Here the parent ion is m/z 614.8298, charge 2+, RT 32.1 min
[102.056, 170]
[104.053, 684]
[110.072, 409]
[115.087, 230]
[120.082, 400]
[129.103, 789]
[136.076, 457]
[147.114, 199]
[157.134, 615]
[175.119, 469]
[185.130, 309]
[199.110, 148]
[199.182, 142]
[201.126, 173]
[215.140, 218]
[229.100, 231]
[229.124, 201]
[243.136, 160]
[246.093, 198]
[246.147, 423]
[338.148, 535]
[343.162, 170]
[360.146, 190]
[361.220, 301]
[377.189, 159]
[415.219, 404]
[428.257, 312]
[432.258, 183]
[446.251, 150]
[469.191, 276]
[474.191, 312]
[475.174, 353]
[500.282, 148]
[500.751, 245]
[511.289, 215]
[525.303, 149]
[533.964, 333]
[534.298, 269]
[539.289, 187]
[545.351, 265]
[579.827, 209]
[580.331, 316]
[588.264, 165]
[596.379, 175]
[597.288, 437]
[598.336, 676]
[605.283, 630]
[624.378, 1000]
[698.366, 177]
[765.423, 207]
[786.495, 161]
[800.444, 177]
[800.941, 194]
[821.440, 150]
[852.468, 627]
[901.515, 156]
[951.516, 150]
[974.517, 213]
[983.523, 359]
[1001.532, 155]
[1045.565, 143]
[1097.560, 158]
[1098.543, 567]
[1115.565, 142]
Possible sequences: {"IKGEPVPMMNL": "99%"}
Modified residues: none; Molecular formula: C54H93N13O15S2; Explained intensity: 35%; Bonds covered: 8 of 10; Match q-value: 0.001; Source protein: Septum site-determining protein MinD (minD, A0A6N7IN31); Residues: 237-247; Measured neutral mass: 1227.645 Da; Peptide ends: one end was not made by the enzyme
Matched peaks:
[102.056, 170] "immonium E"
[104.053, 684] "immonium M"
[110.072, 409] "unassigned"
[115.087, 230] "unassigned"
[120.082, 400] "unassigned"
[129.103, 789] "unassigned"
[136.076, 457] "unassigned"
[147.114, 199] "unassigned"
[157.134, 615] "unassigned"
[175.119, 469] "unassigned"
[185.130, 309] "unassigned"
[199.110, 148] "unassigned"
[199.182, 142] "unassigned"
[201.126, 173] "unassigned"
[215.140, 218] "unassigned"
[229.100, 231] "unassigned"
[229.124, 201] "y2-NH3"
[243.136, 160] "unassigned"
[246.093, 198] "unassigned"
[246.147, 423] "y2"
[338.148, 535] "unassigned"
[343.162, 170] "unassigned"
[360.146, 190] "int. PMM"
[361.220, 301] "b7^2"
[377.189, 159] "y3"
[415.219, 404] "unassigned"
[428.257, 312] "b4"
[432.258, 183] "unassigned"
[446.251, 150] "unassigned"
[469.191, 276] "unassigned"
[474.191, 312] "int. PMMN"
[475.174, 353] "unassigned"
[500.282, 148] "unassigned"
[500.751, 245] "unassigned"
[511.289, 215] "unassigned"
[525.303, 149] "b5"
[533.964, 333] "unassigned"
[534.298, 269] "unassigned"
[539.289, 187] "unassigned"
[545.351, 265] "unassigned"
[579.827, 209] "unassigned"
[580.331, 316] "unassigned"
[588.264, 165] "y5-NH3"
[596.379, 175] "a6"
[597.288, 437] "unassigned"
[598.336, 676] "unassigned"
[605.283, 630] "y5"
[624.378, 1000] "b6"
[698.366, 177] "unassigned"
[765.423, 207] "unassigned"
[786.495, 161] "unassigned"
[800.444, 177] "unassigned"
[800.941, 194] "unassigned"
[821.440, 150] "unassigned"
[852.468, 627] "b8"
[901.515, 156] "unassigned"
[951.516, 150] "unassigned"
[974.517, 213] "unassigned"
[983.523, 359] "b9"
[1001.532, 155] "unassigned"
[1045.565, 143] "unassigned"
[1097.560, 158] "b10"
[1098.543, 567] "y10-NH3"
[1115.565, 142] "y10"

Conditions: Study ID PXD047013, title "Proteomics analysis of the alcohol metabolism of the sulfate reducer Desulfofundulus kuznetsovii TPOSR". The sample was prepared from Desulfofundulus sp. TPOSR. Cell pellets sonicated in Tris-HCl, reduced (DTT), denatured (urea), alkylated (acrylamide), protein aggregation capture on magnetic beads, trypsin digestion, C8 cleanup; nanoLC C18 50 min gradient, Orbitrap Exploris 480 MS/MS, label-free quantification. Recorded for this sample: strain: TPOSR (DSM 110707); genome: GCF_011393055.1; material: cells; treatment: lactate (20 mM) as electron donor; time: mid-exponential phase. Digestion enzyme: trypsin. Measured on Orbitrap Exploris 480 (HCD).